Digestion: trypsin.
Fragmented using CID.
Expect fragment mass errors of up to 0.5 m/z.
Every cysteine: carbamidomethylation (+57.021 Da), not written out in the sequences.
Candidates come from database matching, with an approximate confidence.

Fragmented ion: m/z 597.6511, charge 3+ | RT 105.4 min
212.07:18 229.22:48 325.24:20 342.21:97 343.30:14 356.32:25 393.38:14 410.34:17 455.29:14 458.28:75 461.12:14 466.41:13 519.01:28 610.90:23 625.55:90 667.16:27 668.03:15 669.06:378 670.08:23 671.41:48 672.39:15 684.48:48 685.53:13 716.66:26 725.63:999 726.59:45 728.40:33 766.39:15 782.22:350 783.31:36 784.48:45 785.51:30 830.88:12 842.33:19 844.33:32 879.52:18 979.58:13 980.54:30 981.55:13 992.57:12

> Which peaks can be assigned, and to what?
458.28 is y4 | 684.48 is y6 +II | 625.55 is y11^2 | 669.06 is y12^2 +S | 725.63 is y13^2 +L | 782.22 is y14^2 +I | 229.22 is b2 +NN | 342.21 is b3 +I | 610.90 is b11^2 | 685.53 is y6+i

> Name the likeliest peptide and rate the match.
NNILSAEEHVIIPADR
Match probability: 0.99

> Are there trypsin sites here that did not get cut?
No missed sites.

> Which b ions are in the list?
b2, b3 and b11.